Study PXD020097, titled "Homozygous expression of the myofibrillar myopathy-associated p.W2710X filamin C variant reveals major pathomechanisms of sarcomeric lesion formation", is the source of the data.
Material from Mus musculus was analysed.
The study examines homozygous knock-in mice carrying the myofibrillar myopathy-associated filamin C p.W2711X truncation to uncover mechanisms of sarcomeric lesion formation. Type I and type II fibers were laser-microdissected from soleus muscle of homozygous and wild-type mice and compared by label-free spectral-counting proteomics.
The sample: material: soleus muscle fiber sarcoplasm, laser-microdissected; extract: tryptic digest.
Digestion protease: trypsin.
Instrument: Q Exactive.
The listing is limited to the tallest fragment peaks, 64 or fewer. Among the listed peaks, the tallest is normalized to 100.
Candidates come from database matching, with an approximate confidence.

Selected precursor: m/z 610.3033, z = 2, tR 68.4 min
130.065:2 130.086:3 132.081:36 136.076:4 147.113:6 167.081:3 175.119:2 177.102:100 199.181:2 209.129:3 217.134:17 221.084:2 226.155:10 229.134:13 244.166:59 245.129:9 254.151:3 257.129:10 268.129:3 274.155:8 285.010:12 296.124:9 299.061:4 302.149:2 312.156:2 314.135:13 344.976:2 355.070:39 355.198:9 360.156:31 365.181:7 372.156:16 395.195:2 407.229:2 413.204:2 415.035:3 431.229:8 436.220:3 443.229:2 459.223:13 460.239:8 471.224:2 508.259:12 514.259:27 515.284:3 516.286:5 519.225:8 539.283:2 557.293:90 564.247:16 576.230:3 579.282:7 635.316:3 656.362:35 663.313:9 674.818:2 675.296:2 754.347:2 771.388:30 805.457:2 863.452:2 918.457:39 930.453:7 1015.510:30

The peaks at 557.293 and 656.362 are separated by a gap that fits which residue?
Taking the difference yields 99.069, in agreement with valine (V), residue mass 99.068.

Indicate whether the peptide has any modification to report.
Yes, the peptide has carbamidomethylation on the N-terminus.

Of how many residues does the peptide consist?
10 residues.

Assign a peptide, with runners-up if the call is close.
#1 (+57.02)-FPFDVPSEPK: 90%

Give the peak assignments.
mz,ion
177.102,a1
557.293,y5
244.166,y2
918.457,y8
656.362,y6
360.156,PFD internal
771.388,y7
1015.510,y9
217.134,PF-CO internal
564.247,b4
459.223,PFDV internal
314.135,PSE internal
508.259,y9 2+
226.155,y2-H2O
296.124,PSE-H2O internal
663.313,b5
245.129,PF internal
355.198,y3-H2O
460.239,y4
274.155,a2
147.113,y1
635.316,a5
130.086,y1-NH3
539.283,y5-H2O
413.204,VPSE internal
302.149,b2
312.156,DVP internal

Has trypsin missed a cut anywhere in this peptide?
The peptide contains none.

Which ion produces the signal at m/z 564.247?
Assignment for m/z 564.247: b4, i.e. the first 4 residues (FPFD), charge 1+.

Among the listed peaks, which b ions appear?
b2, b4 and b5.

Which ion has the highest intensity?
The peak at m/z 177.102 is a1: the first residue (F), charge 1+, minus CO.